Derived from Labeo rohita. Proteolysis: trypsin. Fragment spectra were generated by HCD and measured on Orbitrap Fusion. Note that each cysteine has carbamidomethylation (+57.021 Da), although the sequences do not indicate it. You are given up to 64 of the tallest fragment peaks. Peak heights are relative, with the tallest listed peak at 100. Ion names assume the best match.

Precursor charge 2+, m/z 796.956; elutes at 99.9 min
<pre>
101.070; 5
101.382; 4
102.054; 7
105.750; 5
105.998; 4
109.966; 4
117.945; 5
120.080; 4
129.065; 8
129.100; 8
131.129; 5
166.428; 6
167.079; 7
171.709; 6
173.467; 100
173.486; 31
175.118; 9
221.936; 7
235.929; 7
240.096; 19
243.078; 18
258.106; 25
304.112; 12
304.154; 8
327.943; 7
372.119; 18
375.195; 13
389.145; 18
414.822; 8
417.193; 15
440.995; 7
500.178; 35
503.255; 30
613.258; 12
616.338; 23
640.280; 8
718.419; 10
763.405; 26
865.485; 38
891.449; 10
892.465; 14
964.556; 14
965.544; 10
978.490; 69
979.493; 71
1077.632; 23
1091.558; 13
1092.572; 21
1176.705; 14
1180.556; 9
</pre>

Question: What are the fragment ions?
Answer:
175.118	y1 +R
718.419	y6
865.485	y7 +F
964.556	y8 +V
1077.632	y9 +L
1176.705	y10 +V
304.112	b3 +TSD
417.193	b4 +I
120.080	imm F

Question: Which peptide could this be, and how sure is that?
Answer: TSDIVLVFFPIVSR (0.99)

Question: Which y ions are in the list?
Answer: y1, y6, y7, y8, y9 and y10.

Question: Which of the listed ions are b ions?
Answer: b3 and b4.